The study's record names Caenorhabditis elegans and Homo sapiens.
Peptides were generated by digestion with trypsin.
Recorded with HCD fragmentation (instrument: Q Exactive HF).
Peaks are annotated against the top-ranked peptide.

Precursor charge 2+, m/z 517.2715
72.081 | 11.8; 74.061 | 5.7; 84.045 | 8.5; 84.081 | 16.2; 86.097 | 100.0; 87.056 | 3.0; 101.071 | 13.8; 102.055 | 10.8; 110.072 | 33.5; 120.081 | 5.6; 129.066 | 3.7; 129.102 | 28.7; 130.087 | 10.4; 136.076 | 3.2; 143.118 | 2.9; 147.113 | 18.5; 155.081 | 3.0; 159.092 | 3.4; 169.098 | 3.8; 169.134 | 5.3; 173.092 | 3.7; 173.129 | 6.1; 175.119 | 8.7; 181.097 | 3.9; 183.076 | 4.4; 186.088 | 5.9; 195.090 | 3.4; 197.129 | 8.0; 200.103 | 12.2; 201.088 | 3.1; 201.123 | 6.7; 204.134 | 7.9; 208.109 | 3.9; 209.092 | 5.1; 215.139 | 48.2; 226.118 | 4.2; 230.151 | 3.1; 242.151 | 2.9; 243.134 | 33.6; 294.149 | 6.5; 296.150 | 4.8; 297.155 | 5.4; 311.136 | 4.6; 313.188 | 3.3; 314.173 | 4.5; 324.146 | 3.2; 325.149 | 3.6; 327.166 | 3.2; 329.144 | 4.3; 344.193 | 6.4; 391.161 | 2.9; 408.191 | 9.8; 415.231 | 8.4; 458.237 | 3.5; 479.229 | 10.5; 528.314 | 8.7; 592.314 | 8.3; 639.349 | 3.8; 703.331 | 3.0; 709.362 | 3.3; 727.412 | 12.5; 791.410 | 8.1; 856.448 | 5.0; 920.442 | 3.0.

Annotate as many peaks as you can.
y1+ +K 147.113; y2+ +M[Oxidation] 294.149; y3+ +N 408.191; y4+ +A 479.229; y5+ +L 592.314; y7+ +AQ 791.410; b2+ +IE 243.134; b3+ +A 314.173; y1-H2O+ 129.102; y1-NH3+ 130.087; y2-CH4SO+ 230.151; y3-CH4SO+ 344.193; y3-NH3+ 391.161; y4-CH4SO+ 415.231; y5-CH4SO+ 528.314; y7-CH4SO+ 727.412; a2+ 215.139; internal EA-CO 173.092; internal EA-H2O 183.076; internal AN 186.088; internal AQ 200.103; internal EA 201.088; internal QL 242.151; internal EAQ-H2O 311.136; internal AQL 313.188; internal EAQ 329.144; E-H2O immonium 84.045; K-NH3 immonium 84.081; L/I immonium 86.097; N immonium 87.056; Q immonium 101.071; E immonium 102.055

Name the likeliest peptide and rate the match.
IEAQLANM[Oxidation]K
Confidence: almost certain
Other candidates: none in contention

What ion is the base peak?
The peak at m/z 86.097 comes from L/I immonium, that is, the immonium ion of leucine or isoleucine.

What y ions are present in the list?
y1, y2, y3, y4, y5 and y7.

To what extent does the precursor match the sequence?
By calculation the m/z is 517.2710, which means an error of +1.0 ppm.